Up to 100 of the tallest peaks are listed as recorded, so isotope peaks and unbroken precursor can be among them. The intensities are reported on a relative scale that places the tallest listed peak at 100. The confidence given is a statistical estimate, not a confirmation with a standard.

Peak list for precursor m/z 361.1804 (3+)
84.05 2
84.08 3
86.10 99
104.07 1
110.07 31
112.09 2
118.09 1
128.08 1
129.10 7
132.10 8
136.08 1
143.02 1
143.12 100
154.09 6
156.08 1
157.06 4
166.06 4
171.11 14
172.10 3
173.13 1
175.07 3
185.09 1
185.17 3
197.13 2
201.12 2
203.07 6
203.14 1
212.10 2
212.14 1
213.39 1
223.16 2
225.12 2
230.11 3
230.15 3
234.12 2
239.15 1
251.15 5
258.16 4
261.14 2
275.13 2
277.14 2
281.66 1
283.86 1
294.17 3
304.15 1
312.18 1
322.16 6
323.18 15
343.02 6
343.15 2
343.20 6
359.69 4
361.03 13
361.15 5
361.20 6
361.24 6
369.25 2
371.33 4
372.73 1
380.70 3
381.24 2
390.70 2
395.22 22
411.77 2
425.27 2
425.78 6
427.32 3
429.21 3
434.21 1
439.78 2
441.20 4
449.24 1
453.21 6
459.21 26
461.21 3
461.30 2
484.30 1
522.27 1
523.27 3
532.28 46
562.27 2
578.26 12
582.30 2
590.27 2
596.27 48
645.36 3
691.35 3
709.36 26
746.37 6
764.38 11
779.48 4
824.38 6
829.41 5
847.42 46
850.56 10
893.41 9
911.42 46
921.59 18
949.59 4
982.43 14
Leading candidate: GLSDIHHRM(+15.99)
Match probability: 99%
Competing matches: none found
PTMs: oxidation on M9
Precursor error: +5.5 ppm
Cleavages seen: 6 of 8
Protein: Abasic site processing protein HMCES (HMCES, Q96FZ2)
Organism: Homo sapiens
Order taken from the database: G1-L2, R8-M9
Peaks accounted for: 322.16 [y2+], 459.21 [y3+], 230.11 [y3++], 596.27 [y4+], 709.36 [y5+], 824.38 [y6+], 911.42 [y7+], 171.11 [b2+], 380.70 [b7++], 258.16 [y2-CH4SO+], 304.15 [y2-H2O+], 395.22 [y3-CH4SO+], 441.20 [y3-H2O+], 532.28 [y4-CH4SO+], 578.26 [y4-H2O+], 645.36 [y5-CH4SO+], 847.42 [y7-CH4SO+], 893.41 [y7-H2O+], 143.12 [a2+], 230.15 [a3+], 173.13 [internal LS-CO], 175.07 [internal SD-CO], 201.12 [internal LS], 203.07 [internal SD], 223.16 [internal IH-CO], 251.15 [internal IH], 275.13 [internal HH], 294.17 [internal HR], 453.21 [internal SDIH], 86.10 [imm(L/I)], 110.07 [imm(H)], 112.09 [imm(R-NH3)]

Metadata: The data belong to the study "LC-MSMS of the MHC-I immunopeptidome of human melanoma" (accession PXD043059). Source organism: Homo sapiens. The sample: extract: MHC class I immunoprecipitated peptides. Digestion enzyme: none used. The spectra were recorded on orbitrap.